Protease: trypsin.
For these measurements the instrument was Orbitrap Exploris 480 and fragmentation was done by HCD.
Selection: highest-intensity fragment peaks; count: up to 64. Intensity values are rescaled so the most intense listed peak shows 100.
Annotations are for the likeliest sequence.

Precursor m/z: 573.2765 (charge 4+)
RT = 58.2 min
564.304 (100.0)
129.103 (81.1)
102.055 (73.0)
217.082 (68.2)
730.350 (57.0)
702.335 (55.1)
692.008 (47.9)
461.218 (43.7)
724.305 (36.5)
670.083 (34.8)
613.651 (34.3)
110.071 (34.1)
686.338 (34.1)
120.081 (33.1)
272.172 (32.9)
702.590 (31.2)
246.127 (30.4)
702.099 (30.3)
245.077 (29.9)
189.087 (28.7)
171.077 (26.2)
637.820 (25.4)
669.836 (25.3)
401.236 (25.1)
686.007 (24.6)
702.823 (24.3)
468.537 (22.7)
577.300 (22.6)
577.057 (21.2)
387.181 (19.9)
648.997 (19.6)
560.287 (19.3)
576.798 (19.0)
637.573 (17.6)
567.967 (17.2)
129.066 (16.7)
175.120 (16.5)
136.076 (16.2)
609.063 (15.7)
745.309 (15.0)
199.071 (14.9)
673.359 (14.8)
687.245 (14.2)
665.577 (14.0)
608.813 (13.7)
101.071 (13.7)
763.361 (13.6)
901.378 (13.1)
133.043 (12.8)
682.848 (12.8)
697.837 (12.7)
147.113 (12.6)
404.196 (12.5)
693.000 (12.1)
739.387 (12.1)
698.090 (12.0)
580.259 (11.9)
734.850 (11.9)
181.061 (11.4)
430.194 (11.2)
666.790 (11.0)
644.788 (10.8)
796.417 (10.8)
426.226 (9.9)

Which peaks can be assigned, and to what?
* 102.055 = immonium E
* 110.071 = immonium H
* 120.081 = immonium F
* 129.103 = y1-H2O
* 133.043 = immonium C(cam)
* 147.113 = y1
* 189.087 = a2
* 199.071 = b2-H2O
* 217.082 = b2
* 401.236 = y7++
* 461.218 = y4
* 560.287 = y5
* 648.997 = y16+++
* 692.008 = y17+++
* 730.350 = y18+++
* 745.309 = b12++
* 796.417 = y13++

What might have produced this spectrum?
TDESEHFVWKDDIKVPC[+57.0215]GK - 0.99

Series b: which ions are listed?
b2 and b12.